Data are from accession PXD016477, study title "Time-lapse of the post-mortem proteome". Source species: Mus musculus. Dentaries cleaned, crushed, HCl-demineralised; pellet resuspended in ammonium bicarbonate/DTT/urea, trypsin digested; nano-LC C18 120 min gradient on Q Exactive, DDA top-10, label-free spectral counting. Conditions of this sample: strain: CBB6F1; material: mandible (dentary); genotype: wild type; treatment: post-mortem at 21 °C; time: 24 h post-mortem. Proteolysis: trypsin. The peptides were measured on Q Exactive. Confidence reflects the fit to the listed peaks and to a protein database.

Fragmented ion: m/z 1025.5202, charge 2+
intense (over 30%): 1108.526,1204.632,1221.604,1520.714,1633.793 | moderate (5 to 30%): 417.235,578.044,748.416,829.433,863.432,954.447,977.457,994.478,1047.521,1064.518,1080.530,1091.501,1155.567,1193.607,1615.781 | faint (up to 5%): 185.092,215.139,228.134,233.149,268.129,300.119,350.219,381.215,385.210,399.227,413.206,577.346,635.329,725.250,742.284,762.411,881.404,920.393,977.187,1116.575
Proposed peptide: LNMDGNNLVHIPSDLPSTL (0.90)
Modifications: none; Molecular formula: C88H144N24O30S; Explained intensity: 73%; Cleavages seen: 6 of 18; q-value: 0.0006; From protein: Extracellular matrix protein 2 (Ecm2, Q5FW85); Protein positions: 369-387; Precursor neutral mass: 2049.026 Da
Fragment assignments:
185.092,internal PS
215.139,y2-H2O
228.134,b2
233.149,y2
300.119,internal PSD
350.219,internal LVH
399.227,y4-H2O
413.206,internal IPSD
417.235,y4
742.284,b7-NH3
829.433,y8
1080.530,a10
1091.501,b10-NH3
1108.526,b10
1193.607,a11
1221.604,b11
1520.714,b14
1615.781,b15-H2O
1633.793,b15